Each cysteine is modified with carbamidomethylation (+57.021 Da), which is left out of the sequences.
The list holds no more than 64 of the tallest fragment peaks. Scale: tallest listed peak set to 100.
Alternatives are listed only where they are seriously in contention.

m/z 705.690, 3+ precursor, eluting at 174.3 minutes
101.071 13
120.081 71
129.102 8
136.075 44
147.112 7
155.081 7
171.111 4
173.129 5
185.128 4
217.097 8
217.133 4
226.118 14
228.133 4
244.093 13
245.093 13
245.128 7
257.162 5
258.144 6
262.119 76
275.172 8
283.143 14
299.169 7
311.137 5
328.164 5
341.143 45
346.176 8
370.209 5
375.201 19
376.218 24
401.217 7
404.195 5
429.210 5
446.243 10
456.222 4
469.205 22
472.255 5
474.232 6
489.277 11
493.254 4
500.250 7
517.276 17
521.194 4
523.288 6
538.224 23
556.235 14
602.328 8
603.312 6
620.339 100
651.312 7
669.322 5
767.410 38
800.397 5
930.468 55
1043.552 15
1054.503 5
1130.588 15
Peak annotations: y(1) = 147.112, y(2) = 275.172, y(3) = 376.218, y(4) = 523.288, y(5) = 620.339, y(6) = 767.410, y(7) = 930.468, y(8) = 1043.552, y(9) = 1130.588, b(2) = 262.119, b(3) = 375.201, b(4) = 446.243, b(5) = 517.276, y(1)-H2O = 129.102, y(2)-H2O = 257.162, y(2)-NH3 = 258.144, y(5)-H2O = 602.328, y(5)-NH3 = 603.312, b(2)-NH3 = 245.093, b(4)-NH3 = 429.210, b(5)-NH3 = 500.250, b(11)-H2O = 1054.503, int PG = 155.081, int IA = 185.128, int FP-CO = 217.133, int APG = 226.118, int NI = 228.133, int DQ = 244.093, int FP = 245.128, int YF-CO = 283.143, int NIA = 299.169, int YF = 311.137, int PFT-H2O = 328.164, int PGAD = 341.143, int PFT = 346.176, int NIAA = 370.209, int PGADQ = 469.205, int PFTQ = 474.232, int PGADQS = 556.235, imm Q = 101.071, imm F = 120.081, imm Y = 136.075
Peptide: FNIAAPGADQSIYFPFTQK (prob. 0.99)
Calculated monoisotopic mass: 2114.0473 Da
Share of listed intensity explained: 89%
Bonds covered: 13 of 18
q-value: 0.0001
Protein: Sucrose synthase (SHCRBa_119_B13_R_140, A0A059Q181)
Position in protein: 511-529
Measured neutral mass: 2114.048 Da

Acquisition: Proteins were cut into peptides with trypsin. The mass spectrometer was Q Exactive.